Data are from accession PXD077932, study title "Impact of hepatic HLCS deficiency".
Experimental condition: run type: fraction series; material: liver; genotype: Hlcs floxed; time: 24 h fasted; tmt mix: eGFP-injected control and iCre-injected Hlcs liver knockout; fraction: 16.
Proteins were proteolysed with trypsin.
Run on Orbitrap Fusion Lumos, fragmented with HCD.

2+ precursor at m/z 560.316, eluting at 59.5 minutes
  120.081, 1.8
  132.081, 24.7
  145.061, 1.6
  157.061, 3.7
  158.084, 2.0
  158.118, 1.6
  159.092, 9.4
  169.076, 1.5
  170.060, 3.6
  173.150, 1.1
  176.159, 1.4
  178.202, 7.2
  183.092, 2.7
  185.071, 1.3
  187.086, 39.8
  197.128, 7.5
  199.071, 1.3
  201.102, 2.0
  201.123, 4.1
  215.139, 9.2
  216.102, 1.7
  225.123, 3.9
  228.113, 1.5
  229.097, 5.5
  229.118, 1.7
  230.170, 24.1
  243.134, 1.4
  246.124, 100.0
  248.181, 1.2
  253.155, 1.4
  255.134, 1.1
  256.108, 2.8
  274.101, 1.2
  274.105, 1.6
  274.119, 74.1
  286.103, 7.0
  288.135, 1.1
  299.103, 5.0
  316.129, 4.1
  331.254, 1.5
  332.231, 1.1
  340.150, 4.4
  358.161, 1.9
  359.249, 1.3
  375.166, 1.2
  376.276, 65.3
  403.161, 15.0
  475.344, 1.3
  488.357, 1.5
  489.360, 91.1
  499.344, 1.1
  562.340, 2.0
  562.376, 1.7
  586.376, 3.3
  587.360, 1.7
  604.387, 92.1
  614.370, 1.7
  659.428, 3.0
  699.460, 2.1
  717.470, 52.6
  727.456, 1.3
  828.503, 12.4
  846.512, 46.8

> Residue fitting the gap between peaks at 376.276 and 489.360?
Measured gap 113.084 versus residue mass 113.084: a match to leucine or isoleucine (L/I).

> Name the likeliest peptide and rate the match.
SWEIDLK[TMT6plex]
Probability correct: 98%
Other possibilities: none

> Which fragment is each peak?
159.09 is imm. W, 201.12 is int ID-CO, 215.14 is int EI-CO, 225.12 is int EI-H2O, 229.12 is int ID, 230.17 is cleaved tag, 243.13 is int EI, 246.12 is a2, 256.11 is b2-H2O, 274.12 is b2, 288.14 is int WE-CO, 316.13 is int WE, 340.15 is int EID-H2O, 358.16 is int EID, 359.25 is y1-NH3, 375.17 is a3, 376.28 is y1, 403.16 is b3, 489.36 is y2, 586.38 is y3-H2O, 587.36 is y3-NH3, 604.39 is y3, 699.46 is y4-H2O, 717.47 is y4, 828.50 is y5-H2O, 846.51 is y5

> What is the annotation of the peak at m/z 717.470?
The peak at m/z 717.470 is assigned to y4, which represents the last 4 residues (IDLK), charge 1+.